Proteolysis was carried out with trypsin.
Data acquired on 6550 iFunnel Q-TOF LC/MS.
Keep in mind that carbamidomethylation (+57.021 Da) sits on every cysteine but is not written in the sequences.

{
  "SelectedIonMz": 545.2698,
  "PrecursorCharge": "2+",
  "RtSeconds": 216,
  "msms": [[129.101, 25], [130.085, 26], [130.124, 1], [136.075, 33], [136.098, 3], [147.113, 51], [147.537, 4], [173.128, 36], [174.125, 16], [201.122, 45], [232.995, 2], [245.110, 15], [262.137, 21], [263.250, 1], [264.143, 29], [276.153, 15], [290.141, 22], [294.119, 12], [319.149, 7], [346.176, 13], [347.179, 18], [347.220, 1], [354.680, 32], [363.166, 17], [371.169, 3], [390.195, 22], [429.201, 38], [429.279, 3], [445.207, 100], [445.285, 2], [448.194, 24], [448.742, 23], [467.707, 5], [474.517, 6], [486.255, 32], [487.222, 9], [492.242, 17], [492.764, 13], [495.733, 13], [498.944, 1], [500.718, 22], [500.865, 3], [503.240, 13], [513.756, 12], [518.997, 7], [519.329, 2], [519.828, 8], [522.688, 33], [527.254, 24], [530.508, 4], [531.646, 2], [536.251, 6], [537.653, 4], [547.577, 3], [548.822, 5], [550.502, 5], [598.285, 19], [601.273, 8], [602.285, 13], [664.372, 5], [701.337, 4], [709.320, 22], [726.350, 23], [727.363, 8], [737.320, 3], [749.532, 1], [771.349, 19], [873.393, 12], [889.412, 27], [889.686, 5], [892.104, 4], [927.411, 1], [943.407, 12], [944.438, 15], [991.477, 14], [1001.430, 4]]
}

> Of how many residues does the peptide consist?
9 residues in total.

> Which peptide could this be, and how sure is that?
1. VTYQAHQDK (99%)

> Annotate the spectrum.
147.113: y1 +K, 262.137: y2 +D, 390.195: y3 +Q, 527.254: y4 +H, 598.285: y5 +A, 726.350: y6 +Q, 889.412: y7 +Y, 445.207: y7²⁺, 495.733: y8²⁺ +T, 201.122: b2 +VT, 492.242: b4 +YQ, 943.407: b8, 129.101: y1-H2O, 130.085: y1-NH3, 245.110: y2-NH3, 709.320: y6-NH3, 487.222: y8-NH3²⁺, 346.176: b3-H2O, 173.128: a2, 363.166: int. YQA, 136.075: immonium Y

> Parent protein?
Microsomal triglyceride transfer protein large subunit (MTTP, P55157), residues 176 to 184.

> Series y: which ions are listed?
y1, y2, y3, y4, y5, y6, y7 and y8.

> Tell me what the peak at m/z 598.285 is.
The peak at m/z 598.285 is y5: the last 5 residues (AHQDK), charge 1+.